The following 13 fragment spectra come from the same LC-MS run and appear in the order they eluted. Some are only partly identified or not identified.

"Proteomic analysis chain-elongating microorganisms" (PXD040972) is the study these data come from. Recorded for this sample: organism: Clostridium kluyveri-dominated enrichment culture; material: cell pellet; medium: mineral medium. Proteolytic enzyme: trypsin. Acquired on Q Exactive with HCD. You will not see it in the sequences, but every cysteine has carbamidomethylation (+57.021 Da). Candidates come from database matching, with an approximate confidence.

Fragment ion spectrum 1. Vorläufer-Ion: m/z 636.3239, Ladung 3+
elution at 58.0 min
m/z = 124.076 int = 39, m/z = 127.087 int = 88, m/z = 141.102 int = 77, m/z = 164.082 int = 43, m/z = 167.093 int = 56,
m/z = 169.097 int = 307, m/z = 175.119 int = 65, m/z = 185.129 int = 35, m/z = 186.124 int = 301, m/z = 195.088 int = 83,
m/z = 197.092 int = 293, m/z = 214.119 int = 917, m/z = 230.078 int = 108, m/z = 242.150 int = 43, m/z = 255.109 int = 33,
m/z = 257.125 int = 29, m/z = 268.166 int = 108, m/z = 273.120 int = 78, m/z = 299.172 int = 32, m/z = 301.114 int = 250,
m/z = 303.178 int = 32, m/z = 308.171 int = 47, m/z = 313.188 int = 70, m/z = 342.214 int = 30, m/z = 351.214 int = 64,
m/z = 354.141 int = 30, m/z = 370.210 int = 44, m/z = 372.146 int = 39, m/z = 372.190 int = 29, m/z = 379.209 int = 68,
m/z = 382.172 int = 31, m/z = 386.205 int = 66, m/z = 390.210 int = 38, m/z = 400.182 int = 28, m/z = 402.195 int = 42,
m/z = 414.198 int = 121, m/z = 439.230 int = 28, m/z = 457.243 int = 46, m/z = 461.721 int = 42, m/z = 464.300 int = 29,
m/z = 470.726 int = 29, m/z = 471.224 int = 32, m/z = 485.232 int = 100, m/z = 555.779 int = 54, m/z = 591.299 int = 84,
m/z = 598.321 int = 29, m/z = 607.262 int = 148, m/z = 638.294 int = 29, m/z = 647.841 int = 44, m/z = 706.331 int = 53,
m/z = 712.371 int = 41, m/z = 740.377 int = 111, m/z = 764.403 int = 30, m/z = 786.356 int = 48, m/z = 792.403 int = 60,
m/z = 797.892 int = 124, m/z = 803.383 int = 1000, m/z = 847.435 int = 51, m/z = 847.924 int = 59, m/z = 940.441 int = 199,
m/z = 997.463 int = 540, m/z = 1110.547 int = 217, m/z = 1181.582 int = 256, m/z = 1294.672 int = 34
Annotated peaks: 175.119 is y1+ +R, 303.178 is y3+ +GA, 390.210 is y4+ +S, 607.262 is y6+ +GC, 706.331 is y7+ +V, 803.383 is y8+ +P, 402.195 is y8++, 940.441 is y9+ +H, 470.726 is y9++, 997.463 is y10+ +G, 1110.547 is y11+ +L, 555.779 is y11++, 1181.582 is y12+ +A, 591.299 is y12++, 1294.672 is y13+ +I, 647.841 is y13++, 740.377 is y16++ +GGA, 797.892 is y17++ +N[Deamidated], 847.435 is y18++ +V, 214.119 is b2+ +VN, 313.188 is b3+ +V, 485.232 is b5+ +N[Deamidated]G, 786.356 is y8-NH3+, 461.721 is y9-H2O++, 197.092 is b2-NH3+, 186.124 is a2+, 457.243 is a5+, 167.093 is internal GH-CO, 185.129 is internal AI, 195.088 is internal GH, 230.078 is internal N[Deamidated]GG, 242.150 is internal GAI, 299.172 is internal GGAI, 301.114 is internal N[Deamidated]GGA, 308.171 is internal LGH, 379.209 is internal ALGH, 471.224 is y9++ M+1
Proposed peptide: VNVN[Deamidated]GGAIALGHPVGCSGAR
How sure: almost certain, 99%

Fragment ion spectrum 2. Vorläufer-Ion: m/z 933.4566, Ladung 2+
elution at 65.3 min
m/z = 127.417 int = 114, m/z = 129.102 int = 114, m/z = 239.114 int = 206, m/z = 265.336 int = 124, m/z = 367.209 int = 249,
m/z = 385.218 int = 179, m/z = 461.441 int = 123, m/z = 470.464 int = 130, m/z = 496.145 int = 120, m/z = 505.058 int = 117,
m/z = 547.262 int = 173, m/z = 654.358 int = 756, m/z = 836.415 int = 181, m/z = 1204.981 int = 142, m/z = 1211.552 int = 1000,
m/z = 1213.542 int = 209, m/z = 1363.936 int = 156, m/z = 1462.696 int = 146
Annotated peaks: 385.218 is y3+ +HTK, 654.358 is y6+ +PAT, 547.262 is b5+, 1211.552 is b10+, 129.102 is y1-H2O+, 367.209 is y3-H2O+, 1462.696 is b13-H2O+, 239.114 is internal TH
Proposed peptide: RGFADCIYLDPATHTK with an M+1 precursor
How sure: about even, 60%
Alternative assignments: anything else [about even, 40%]

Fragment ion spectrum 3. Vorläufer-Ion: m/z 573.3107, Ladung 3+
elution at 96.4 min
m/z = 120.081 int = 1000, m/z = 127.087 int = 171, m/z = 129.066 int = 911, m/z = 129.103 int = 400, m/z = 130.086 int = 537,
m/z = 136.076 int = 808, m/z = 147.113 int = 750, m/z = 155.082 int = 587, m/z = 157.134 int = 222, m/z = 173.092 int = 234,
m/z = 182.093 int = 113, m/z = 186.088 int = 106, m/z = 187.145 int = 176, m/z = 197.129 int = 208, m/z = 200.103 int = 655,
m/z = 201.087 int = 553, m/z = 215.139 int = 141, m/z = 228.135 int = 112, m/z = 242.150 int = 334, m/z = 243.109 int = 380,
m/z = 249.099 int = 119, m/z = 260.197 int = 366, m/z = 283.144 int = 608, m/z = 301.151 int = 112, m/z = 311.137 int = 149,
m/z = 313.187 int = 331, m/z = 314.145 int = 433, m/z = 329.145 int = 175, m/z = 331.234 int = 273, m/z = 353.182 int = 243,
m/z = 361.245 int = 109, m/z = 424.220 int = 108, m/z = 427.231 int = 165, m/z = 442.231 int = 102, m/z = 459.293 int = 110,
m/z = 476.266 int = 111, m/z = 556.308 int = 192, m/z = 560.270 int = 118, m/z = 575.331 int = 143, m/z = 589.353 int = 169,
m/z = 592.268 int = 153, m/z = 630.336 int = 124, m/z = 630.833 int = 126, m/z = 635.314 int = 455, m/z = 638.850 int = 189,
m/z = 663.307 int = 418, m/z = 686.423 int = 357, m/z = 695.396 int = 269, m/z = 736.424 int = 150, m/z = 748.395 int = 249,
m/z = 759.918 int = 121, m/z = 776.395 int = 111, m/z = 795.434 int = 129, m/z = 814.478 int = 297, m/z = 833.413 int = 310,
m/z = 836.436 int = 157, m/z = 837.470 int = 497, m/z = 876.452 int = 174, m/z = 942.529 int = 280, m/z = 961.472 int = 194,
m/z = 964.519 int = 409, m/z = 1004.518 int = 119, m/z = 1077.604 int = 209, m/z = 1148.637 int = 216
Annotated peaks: none
Proposed peptide: no confident match

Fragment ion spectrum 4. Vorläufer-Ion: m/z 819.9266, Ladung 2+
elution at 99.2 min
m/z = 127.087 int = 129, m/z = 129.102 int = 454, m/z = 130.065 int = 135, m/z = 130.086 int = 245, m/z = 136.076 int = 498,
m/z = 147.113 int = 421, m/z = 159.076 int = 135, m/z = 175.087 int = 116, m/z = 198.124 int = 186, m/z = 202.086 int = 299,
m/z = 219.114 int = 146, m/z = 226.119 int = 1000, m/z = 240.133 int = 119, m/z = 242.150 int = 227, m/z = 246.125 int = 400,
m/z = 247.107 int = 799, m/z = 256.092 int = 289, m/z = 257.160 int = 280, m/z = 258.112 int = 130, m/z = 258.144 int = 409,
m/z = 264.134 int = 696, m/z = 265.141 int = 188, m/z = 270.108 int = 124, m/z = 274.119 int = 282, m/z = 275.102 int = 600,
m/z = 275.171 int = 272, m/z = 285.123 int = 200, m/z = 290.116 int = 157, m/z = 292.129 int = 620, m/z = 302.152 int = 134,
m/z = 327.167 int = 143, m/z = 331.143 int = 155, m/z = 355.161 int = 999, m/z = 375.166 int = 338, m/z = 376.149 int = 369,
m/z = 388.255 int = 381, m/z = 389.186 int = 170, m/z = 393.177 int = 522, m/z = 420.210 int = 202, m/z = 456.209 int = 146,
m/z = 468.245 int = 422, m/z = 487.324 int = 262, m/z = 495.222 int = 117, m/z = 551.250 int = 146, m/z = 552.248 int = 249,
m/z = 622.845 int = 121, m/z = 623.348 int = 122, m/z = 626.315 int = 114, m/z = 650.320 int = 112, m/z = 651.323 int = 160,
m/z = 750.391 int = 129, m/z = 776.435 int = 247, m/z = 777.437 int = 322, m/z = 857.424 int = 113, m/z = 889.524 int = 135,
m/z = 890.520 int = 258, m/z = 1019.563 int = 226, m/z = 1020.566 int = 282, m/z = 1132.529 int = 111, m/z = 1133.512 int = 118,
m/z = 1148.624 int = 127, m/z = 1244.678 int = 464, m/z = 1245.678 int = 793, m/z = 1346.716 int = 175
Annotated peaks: 147.113 is y1+ +K, 275.171 is y2+ +Q, 388.255 is y3+ +L, 487.324 is y4+ +V, 776.435 is y7+ +SAM, 889.524 is y8+ +I, 292.129 is b2+ +QY, 393.177 is b3+ +T, 129.102 is y1-H2O+, 130.086 is y1-NH3+, 257.160 is y2-H2O+, 258.144 is y2-NH3+, 274.119 is b2-H2O+, 275.102 is b2-NH3+, 375.166 is b3-H2O+, 376.149 is b3-NH3+, 264.134 is a2+, 290.116 is internal SAM, 302.152 is internal AMV, 327.167 is internal TPQ, 355.161 is internal PQE, 389.186 is internal SAMV, 456.209 is internal TPQE, 468.245 is internal PQEI, 626.315 is internal PQEISA, 136.076 is immonium Y, 777.437 is y7+ M+1, 890.520 is y8+ M+1
Proposed peptide: QYTPQEISAMVLQK with an M+3 precursor
How sure: almost certain, 98%

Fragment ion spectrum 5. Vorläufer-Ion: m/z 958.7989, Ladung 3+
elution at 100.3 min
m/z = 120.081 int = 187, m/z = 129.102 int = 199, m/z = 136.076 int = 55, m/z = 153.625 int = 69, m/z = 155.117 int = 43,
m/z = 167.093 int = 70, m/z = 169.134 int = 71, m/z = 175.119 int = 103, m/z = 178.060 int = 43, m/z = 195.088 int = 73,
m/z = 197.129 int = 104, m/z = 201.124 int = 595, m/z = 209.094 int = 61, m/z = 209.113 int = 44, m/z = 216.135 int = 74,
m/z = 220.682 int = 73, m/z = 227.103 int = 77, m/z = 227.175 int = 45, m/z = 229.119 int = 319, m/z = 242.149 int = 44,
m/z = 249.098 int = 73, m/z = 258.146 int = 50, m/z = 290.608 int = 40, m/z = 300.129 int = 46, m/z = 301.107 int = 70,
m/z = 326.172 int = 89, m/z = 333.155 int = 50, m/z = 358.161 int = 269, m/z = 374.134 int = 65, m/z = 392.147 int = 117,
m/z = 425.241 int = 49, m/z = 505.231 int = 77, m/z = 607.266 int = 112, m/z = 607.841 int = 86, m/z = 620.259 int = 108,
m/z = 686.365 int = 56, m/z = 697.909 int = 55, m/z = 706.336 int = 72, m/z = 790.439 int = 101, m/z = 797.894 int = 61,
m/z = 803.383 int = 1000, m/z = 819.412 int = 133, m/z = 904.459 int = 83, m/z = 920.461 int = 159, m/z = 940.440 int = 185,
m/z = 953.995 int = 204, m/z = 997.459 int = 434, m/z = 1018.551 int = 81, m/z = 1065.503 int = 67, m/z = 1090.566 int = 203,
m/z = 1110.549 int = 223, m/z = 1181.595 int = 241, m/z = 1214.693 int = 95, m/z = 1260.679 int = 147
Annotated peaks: 175.119 is y1+ +R, 607.266 is y6+, 706.336 is y7+ +V, 803.383 is y8+ +P, 940.440 is y9+ +H, 997.459 is y10+ +G, 1110.549 is y11+ +L, 1181.595 is y12+ +A, 797.894 is y17++, 904.459 is y19++ +NV, 953.995 is y20++ +V, 229.119 is b2+ +DL, 358.161 is b3+ +E, 505.231 is b4+ +F, 620.259 is b5+ +D, 1065.503 is b9+, 201.124 is a2+, 167.093 is internal GH-CO, 169.134 is internal PV-CO, 195.088 is internal GH, 197.129 is internal PV, 216.135 is internal SK, 242.149 is internal GAI, 374.134 is internal EFD-H2O, 392.147 is internal EFD, 120.081 is immonium F
Proposed peptide: DLEFDMSKVNVN[Deamidated]GGAIALGHPVGCSGAR with an M+2 precursor
How sure: highly likely, 90%

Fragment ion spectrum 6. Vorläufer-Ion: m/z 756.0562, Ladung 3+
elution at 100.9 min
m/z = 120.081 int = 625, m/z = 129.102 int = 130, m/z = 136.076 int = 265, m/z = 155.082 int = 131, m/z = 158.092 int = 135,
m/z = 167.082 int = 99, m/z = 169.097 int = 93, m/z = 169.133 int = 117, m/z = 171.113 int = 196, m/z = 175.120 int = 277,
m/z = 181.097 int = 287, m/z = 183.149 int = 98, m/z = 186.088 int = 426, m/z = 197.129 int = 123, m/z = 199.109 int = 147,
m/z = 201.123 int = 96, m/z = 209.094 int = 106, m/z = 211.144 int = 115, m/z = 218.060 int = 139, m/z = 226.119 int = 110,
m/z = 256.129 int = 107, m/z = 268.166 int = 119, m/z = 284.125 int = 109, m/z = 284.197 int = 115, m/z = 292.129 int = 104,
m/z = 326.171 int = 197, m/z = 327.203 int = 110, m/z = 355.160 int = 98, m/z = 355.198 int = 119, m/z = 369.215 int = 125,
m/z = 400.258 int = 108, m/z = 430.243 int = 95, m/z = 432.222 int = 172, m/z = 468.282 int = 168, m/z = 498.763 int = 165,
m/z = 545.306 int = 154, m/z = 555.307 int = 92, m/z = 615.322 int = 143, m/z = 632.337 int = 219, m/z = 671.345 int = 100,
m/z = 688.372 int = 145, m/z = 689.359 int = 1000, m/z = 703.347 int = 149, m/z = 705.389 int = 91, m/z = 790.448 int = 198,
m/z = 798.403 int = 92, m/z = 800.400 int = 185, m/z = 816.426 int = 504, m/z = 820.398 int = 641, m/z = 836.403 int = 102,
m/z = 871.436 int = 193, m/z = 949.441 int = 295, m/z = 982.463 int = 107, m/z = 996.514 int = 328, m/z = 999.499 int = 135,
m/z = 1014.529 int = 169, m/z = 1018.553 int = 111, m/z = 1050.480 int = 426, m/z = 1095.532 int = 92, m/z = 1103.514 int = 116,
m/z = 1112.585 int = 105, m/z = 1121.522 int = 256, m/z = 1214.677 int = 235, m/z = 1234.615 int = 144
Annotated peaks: 175.120 is y1+ +R, 432.222 is y3+ +QE, 545.306 is y4+ +L, 632.337 is y5+ +S, 689.359 is y6+ +G, 820.398 is y7+ +M, 949.441 is y8+ +E, 1050.480 is y9+ +T, 1121.522 is y10+ +A, 1234.615 is y11+ +L, 211.144 is b2+ +IP, 369.215 is b4+ +SA, 468.282 is b5+ +V, 688.372 is b7+ +GY, 816.426 is b8+ +Q, 158.092 is y1-NH3+, 671.345 is y6-H2O+, 1103.514 is y10-H2O+, 183.149 is a2+, 171.113 is internal AV, 201.123 is internal SL, 256.129 is internal PSA, 292.129 is internal YQ, 355.198 is internal PSAV, 136.076 is immonium Y
Proposed peptide: IPSAVGYQP[Oxidation]TLATEMGSLQER with an M+2 precursor
How sure: highly likely, 90%

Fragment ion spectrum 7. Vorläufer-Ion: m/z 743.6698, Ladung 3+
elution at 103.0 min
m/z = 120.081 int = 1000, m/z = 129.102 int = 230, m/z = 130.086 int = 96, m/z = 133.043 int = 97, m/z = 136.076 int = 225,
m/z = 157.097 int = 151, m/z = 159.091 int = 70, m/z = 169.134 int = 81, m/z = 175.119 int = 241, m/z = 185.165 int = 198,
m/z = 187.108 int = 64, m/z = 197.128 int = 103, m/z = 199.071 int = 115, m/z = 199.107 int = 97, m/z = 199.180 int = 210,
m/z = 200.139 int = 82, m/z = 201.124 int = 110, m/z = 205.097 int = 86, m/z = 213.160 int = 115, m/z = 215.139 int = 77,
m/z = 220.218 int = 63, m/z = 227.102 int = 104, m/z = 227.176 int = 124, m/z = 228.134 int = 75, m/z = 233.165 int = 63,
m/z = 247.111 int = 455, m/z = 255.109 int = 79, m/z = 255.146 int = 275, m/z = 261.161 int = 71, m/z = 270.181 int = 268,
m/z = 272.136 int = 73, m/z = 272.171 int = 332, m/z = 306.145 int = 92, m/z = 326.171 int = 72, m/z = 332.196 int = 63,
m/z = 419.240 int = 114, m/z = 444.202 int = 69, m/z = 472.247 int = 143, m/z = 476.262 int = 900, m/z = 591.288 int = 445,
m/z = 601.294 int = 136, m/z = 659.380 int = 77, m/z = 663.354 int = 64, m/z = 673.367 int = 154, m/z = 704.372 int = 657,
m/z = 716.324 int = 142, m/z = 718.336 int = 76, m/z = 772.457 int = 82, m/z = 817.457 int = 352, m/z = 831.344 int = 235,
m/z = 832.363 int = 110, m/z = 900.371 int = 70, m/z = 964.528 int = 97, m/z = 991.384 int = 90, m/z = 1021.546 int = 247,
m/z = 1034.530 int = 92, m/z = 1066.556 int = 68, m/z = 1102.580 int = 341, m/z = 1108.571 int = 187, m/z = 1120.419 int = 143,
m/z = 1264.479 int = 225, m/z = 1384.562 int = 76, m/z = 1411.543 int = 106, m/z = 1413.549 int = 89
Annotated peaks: 175.119 is y1+ +R, 272.171 is y2+ +P, 419.240 is y3+ +F, 476.262 is y4+ +G, 591.288 is y5+ +D, 704.372 is y6+ +L, 817.457 is y7+ +L, 964.528 is y8+ +F, 1021.546 is y9+ +G, 1108.571 is y10+ +S, 272.136 is b2+ +DR, 472.247 is b4+ +LS, 601.294 is b5+ +E, 716.324 is b6+ +D, 831.344 is b7+ +D, 991.384 is b8+ +C, 1120.419 is b9+ +E, 1264.479 is b11+ +SG, 1411.543 is b12+ +F, 255.146 is y2-NH3+, 255.109 is b2-NH3+, 199.180 is internal LL-CO, 201.124 is internal LS, 205.097 is internal GF, 227.176 is internal LL, 233.165 is internal FL-CO, 261.161 is internal FL, 120.081 is immonium F, 133.043 is immonium C(cam)
Proposed peptide: DRLSEDDCESGFLLDGFPR with an M+1 precursor
How sure: almost certain, 99%

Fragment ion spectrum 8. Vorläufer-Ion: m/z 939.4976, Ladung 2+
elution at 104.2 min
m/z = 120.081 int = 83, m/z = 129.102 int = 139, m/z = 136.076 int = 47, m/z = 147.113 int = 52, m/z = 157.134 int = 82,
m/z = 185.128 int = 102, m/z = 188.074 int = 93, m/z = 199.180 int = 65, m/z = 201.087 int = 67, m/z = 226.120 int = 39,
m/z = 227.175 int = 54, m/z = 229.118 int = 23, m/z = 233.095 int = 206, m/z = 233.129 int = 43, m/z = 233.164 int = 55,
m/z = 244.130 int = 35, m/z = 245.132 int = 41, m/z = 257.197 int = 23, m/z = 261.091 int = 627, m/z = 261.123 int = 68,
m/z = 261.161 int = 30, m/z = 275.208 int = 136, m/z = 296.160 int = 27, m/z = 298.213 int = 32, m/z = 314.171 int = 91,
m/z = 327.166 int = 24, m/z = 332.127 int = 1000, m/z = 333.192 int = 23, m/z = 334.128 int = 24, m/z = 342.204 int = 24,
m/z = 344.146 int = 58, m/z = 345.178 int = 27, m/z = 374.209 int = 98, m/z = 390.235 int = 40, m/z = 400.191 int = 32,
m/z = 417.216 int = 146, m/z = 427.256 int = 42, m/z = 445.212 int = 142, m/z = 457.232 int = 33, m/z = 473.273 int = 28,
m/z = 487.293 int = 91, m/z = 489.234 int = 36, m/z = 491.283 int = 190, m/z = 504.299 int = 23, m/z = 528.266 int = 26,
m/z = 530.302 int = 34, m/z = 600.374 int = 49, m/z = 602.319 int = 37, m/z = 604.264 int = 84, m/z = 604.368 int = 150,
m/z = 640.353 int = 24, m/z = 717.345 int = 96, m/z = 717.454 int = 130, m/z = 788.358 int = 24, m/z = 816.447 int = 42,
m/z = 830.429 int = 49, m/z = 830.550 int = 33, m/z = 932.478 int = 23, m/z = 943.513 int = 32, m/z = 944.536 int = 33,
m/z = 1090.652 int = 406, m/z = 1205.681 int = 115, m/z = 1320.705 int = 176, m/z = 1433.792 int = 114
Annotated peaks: none
Proposed peptide: none found

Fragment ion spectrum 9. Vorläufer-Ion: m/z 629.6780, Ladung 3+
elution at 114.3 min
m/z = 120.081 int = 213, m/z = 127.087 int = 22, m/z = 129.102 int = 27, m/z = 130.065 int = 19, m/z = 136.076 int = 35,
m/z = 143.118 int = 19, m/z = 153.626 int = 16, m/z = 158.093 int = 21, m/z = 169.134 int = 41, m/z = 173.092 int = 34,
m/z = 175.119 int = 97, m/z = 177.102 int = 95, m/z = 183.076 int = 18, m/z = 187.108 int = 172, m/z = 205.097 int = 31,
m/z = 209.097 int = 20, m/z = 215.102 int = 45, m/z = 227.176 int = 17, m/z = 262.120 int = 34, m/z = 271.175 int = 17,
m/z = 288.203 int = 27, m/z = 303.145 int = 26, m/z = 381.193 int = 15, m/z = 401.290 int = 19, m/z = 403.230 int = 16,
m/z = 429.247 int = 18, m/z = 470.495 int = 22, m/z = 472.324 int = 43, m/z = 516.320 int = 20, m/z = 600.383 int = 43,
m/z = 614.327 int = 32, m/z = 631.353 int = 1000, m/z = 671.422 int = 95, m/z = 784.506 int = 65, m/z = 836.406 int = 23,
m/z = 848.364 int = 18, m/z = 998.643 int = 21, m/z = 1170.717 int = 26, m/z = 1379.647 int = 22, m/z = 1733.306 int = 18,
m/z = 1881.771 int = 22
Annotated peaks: 175.119 is y1+ +R, 288.203 is y2+ +I, 401.290 is y3+ +I, 472.324 is y4+ +A, 600.383 is y5+ +Q, 671.422 is y6+ +A, 784.506 is y7+ +L, 998.643 is y9+ +TL, 1170.717 is y11+ +TA, 215.102 is b2+ +DV, 158.093 is y1-NH3+, 271.175 is y2-NH3+, 187.108 is a2+
Proposed peptide: DVAGDGTTTATLLAQAIIR
How sure: almost certain, 99%

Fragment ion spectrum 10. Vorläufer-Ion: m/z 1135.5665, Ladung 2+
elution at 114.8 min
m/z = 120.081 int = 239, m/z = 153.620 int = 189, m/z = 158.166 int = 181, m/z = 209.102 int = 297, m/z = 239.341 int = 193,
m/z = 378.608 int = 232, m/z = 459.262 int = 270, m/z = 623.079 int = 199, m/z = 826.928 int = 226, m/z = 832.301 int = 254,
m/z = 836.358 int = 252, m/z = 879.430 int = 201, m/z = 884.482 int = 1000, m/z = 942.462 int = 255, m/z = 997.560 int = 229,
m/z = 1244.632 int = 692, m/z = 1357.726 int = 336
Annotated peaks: 459.262 is y5+, 884.482 is y10+, 997.560 is y11+ +L, 1244.632 is y13+ +SC, 1357.726 is y14+ +I, 120.081 is immonium F
Proposed peptide: SGISSFDAFISCLPAGTVSGAPK with an M+1 precursor
How sure: about even, 60%
Alternative assignments: anything else [about even, 40%]

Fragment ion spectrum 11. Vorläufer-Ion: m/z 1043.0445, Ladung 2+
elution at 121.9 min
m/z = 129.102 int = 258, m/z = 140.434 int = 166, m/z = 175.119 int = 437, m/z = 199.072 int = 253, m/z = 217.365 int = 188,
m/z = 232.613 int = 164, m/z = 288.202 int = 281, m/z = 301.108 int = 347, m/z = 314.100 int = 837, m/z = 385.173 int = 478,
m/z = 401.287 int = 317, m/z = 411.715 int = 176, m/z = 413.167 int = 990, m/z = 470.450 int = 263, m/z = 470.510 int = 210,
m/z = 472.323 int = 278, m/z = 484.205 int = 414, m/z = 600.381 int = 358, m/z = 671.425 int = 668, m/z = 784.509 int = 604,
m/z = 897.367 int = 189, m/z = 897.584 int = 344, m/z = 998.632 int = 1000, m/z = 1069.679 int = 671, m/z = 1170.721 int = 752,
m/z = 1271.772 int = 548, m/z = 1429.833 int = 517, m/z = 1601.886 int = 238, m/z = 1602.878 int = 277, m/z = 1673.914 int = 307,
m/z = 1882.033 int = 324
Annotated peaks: 175.119 is y1+ +R, 288.202 is y2+ +I, 401.287 is y3+ +I, 472.323 is y4+ +A, 600.381 is y5+ +Q, 671.425 is y6+ +A, 784.509 is y7+ +L, 897.584 is y8+ +L, 998.632 is y9+ +T, 1069.679 is y10+ +A, 1170.721 is y11+ +T, 1271.772 is y12+ +T, 1429.833 is y14+ +GT, 1601.886 is y16+ +GD, 199.072 is b2+ +TN[Ammonia-loss], 314.100 is b3+ +D, 413.167 is b4+ +V, 484.205 is b5+ +A, 897.367 is b10-H2O+, 385.173 is a4+, 1602.878 is y16+ M+1
Proposed peptide: TN[Ammonia-loss]DVAGDGTTTATLLAQAIIR
How sure: more likely than not, 75%
Alternative assignments: anything else [less likely, 25%]

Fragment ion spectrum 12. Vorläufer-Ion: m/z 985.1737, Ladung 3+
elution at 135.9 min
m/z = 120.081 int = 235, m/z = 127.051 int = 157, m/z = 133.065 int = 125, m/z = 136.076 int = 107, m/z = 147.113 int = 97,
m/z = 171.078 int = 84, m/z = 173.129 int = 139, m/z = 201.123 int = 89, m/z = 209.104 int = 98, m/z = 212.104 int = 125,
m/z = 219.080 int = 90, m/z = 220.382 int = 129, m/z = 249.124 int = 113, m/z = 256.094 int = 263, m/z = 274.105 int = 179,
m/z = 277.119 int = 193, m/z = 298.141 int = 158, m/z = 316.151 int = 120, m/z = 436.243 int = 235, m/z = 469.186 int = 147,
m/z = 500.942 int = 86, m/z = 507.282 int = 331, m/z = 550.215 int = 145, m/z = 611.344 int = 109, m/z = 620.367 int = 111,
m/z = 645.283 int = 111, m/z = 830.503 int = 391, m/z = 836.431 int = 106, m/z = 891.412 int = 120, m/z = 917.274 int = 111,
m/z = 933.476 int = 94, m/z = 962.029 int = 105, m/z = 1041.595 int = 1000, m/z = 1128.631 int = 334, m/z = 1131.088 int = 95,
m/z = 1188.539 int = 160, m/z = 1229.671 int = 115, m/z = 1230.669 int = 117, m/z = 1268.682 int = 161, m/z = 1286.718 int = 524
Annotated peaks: 147.113 is y1+ +K, 436.243 is y4+ +STT, 507.282 is y5+ +A, 620.367 is y6+ +I, 830.503 is y8+ +PL, 1041.595 is y10+ +PN, 1128.631 is y11+ +S, 1229.671 is y12+ +T, 1286.718 is y13+ +G, 274.105 is b3+ +GSE, 550.215 is b5+ +FE, 891.412 is b8+ +LEV, 1268.682 is y13-H2O+, 127.051 is b2-H2O+, 256.094 is b3-H2O+, 645.283 is b6-H2O+, 1188.539 is b11-H2O+, 173.129 is internal TV-CO, 201.123 is internal TV, 212.104 is internal PN, 249.124 is internal EF-CO, 277.119 is internal EF, 298.141 is internal VDT-H2O, 316.151 is internal VDT, 120.081 is immonium F, 1230.669 is y12+ M+1
Proposed peptide: GSEFELEVDTVIM[Oxidation]SLGTSPNPLIASTTK with an M+1 precursor
How sure: highly likely, 90%

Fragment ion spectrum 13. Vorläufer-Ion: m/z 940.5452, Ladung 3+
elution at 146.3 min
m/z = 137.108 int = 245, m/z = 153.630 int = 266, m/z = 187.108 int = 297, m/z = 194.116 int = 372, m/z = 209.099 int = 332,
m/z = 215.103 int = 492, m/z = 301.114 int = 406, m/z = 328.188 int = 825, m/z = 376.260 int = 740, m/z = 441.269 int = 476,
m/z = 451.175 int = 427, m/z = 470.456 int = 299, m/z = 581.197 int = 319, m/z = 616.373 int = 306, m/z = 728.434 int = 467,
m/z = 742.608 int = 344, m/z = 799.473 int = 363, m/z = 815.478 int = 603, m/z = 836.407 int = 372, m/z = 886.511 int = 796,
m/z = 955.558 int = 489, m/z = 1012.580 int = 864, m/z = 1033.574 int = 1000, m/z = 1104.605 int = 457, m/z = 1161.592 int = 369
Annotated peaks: 728.434 is y6+, 799.473 is y7+ +A, 955.558 is y9+ +GV, 1012.580 is y10+ +G, 215.103 is b2+ +DV, 328.188 is b3+ +L, 441.269 is b4+ +L, 187.108 is a2+
Proposed peptide: DVLLLDVTPLTLGIETLGGVATPLIER with an M+1 precursor
How sure: highly likely, 90%